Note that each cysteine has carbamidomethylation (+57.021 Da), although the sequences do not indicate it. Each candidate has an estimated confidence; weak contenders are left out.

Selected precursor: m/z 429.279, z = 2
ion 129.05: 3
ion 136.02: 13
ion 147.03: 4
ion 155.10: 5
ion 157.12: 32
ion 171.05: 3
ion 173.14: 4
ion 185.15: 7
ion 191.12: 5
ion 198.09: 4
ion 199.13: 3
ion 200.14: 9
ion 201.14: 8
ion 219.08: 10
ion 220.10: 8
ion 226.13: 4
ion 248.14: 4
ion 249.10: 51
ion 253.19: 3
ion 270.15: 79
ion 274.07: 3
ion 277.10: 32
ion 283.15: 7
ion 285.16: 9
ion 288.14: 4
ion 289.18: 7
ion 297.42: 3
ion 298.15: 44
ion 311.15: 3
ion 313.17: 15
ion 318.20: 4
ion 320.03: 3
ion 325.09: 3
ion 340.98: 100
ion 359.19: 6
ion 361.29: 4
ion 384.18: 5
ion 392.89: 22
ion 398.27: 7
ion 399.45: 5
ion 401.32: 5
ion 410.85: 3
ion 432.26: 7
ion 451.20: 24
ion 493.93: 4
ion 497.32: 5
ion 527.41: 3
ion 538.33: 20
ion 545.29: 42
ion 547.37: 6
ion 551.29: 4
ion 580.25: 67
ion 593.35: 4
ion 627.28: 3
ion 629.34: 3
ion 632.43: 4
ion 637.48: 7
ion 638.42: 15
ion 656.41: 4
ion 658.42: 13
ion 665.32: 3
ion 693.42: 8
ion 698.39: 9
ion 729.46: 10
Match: GAAILALTK (confidence 90%)
Chemical formula: C39H72N10O11 | Calculated monoisotopic mass: 856.5382 Da | Backbone bonds with an ion: 7 of 8
Fragment ions:
ion 129.05: 3 ?
ion 136.02: 13 ?
ion 147.03: 4 y1
ion 155.10: 5 ?
ion 157.12: 32 ?
ion 171.05: 3 ?
ion 173.14: 4 ?
ion 185.15: 7 ?
ion 191.12: 5 ?
ion 198.09: 4 ?
ion 199.13: 3 ?
ion 200.14: 9 b3
ion 201.14: 8 ?
ion 219.08: 10 ?
ion 220.10: 8 ?
ion 226.13: 4 ?
ion 248.14: 4 y2
ion 249.10: 51 ?
ion 253.19: 3 ?
ion 270.15: 79 ?
ion 274.07: 3 ?
ion 277.10: 32 ?
ion 283.15: 7 ?
ion 285.16: 9 a4
ion 288.14: 4 ?
ion 289.18: 7 ?
ion 297.42: 3 ?
ion 298.15: 44 ?
ion 311.15: 3 ?
ion 313.17: 15 b4
ion 318.20: 4 ?
ion 320.03: 3 ?
ion 325.09: 3 ?
ion 340.98: 100 ?
ion 359.19: 6 ?
ion 361.29: 4 y3
ion 384.18: 5 ?
ion 392.89: 22 ?
ion 398.27: 7 a5
ion 399.45: 5 ?
ion 401.32: 5 ?
ion 410.85: 3 ?
ion 432.26: 7 y4
ion 451.20: 24 ?
ion 493.93: 4 ?
ion 497.32: 5 b6
ion 527.41: 3 y5-H2O
ion 538.33: 20 ?
ion 545.29: 42 y5
ion 547.37: 6 ?
ion 551.29: 4 ?
ion 580.25: 67 ?
ion 593.35: 4 ?
ion 627.28: 3 ?
ion 629.34: 3 ?
ion 632.43: 4 ?
ion 637.48: 7 ?
ion 638.42: 15 ?
ion 656.41: 4 ?
ion 658.42: 13 y6
ion 665.32: 3 ?
ion 693.42: 8 b8-H2O
ion 698.39: 9 ?
ion 729.46: 10 y7

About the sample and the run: Sample source (organism): Leishmania donovani. The sample: strain: HU3; material: promastigote cells; time: mid-logarithmic growth phase; medium: RPMI with 10% fetal bovine serum and hemin. The protease here was trypsin. Instrument used: LTQ Orbitrap Velos. Fragments were measured at unit resolution, so match them within 0.5 m/z.